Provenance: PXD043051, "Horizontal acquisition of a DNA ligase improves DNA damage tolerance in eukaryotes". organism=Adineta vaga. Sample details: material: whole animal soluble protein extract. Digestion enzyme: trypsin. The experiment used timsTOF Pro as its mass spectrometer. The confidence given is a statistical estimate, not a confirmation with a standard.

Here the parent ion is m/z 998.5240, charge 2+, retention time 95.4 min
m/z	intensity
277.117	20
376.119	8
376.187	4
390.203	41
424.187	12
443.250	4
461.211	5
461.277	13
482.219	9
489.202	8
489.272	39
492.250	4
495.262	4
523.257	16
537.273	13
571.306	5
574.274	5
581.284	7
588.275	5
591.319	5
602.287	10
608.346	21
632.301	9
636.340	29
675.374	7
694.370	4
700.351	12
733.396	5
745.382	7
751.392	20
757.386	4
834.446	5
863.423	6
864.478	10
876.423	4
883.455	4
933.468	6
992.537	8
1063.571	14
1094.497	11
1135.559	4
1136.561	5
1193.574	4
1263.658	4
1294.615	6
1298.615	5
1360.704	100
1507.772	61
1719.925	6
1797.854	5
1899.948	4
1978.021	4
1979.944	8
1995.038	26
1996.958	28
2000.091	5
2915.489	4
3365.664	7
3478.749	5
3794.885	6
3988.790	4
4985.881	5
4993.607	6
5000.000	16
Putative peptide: FEIVFPAEAQLGLVC(cam)FR
Conf.: about even, 50%
Close rivals: FEIVFPAAEQLGLVC(cam)FR, less likely, 25%
Precursor neutral mass: 1995.033 Da
Labelled peaks (first sequence): 277.117: b2, 390.203: b3, 461.277: a4, 482.219: y3, 489.272: b4, 581.284: y4, 608.346: a5, 636.340: b5, 694.370: y5, 733.396: b6, 745.382: y13-H2O^2+, 751.392: y6, 864.478: y7, 933.468: b8, 992.537: y8, 1063.571: y9, 1263.658: y11, 1360.704: y12, 1507.772: y13, 1719.925: y15